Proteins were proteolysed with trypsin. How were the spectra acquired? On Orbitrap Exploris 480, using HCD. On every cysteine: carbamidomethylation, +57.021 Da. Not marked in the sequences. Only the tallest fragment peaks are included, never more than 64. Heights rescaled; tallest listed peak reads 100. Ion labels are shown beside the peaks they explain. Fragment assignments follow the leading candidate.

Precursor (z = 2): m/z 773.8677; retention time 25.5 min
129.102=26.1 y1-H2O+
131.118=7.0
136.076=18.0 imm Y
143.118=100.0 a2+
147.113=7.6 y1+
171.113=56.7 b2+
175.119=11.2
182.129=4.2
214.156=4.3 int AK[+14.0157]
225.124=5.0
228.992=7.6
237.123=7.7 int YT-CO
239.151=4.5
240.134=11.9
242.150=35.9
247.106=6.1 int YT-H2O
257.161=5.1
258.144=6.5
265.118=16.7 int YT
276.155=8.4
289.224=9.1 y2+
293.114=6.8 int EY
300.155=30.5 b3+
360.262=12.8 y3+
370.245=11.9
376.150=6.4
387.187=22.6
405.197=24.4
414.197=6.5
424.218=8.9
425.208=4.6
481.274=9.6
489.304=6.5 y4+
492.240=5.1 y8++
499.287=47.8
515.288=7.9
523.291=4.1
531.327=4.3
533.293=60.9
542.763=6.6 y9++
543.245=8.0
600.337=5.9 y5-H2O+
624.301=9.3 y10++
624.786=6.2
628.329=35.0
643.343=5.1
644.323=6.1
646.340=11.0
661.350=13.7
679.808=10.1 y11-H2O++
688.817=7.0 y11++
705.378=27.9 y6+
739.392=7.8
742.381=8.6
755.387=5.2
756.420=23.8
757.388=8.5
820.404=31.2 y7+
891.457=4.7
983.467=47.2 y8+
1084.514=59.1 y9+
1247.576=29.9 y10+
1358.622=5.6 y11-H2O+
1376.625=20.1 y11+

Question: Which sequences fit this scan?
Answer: GIEYTYDSEEAK[+14.0157]K [0.90]

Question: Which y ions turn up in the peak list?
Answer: y1, y2, y3, y4, y6, y7, y8, y9, y10 and y11.

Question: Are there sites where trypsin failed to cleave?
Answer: None present.

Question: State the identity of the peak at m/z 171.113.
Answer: The identity of the m/z 171.113 peak is b2+: the first 2 residues (GI), charge 1+.

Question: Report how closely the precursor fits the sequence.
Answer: By calculation the m/z is 773.8672, which means an error of +0.6 ppm.